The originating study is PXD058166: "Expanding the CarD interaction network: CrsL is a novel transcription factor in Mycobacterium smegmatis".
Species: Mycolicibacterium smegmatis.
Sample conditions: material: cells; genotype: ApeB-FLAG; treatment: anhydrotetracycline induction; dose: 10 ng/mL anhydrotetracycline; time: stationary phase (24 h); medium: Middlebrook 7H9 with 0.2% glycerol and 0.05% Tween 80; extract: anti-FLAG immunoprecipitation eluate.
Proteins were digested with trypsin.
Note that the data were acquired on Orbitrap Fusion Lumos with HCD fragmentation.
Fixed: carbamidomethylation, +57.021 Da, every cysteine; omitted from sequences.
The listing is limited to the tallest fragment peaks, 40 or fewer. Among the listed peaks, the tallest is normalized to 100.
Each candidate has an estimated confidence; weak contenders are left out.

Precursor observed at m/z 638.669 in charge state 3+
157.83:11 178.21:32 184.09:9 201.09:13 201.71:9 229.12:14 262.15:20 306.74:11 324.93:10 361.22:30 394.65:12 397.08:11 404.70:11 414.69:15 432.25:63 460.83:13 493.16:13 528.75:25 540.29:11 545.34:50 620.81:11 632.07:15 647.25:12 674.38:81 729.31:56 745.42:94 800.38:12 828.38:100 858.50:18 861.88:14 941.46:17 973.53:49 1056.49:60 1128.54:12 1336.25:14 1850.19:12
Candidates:
* GERADEAVIDLAELAVSR | very high, 99%
PTMs: none; Calculated monoisotopic mass: 1912.9854 Da; Explained intensity: 75%; From protein: ATP synthase subunit b-delta (atpFH, A0R203); Location: 354-371; Order not shown by the fragments: G1-A7, S17-R18
Labelled peaks: 262.15 is y2, 361.22 is y3, 432.25 is y4, 545.34 is y5, 674.38 is y6, 745.42 is y7, 858.50 is y8, 973.53 is y9, 729.31 is b7, 828.38 is b8, 414.69 is b8²⁺, 941.46 is b9, 1056.49 is b10, 528.75 is b10²⁺, 620.81 is b12²⁺, 201.09 is internal-EA, 229.12 is internal-ID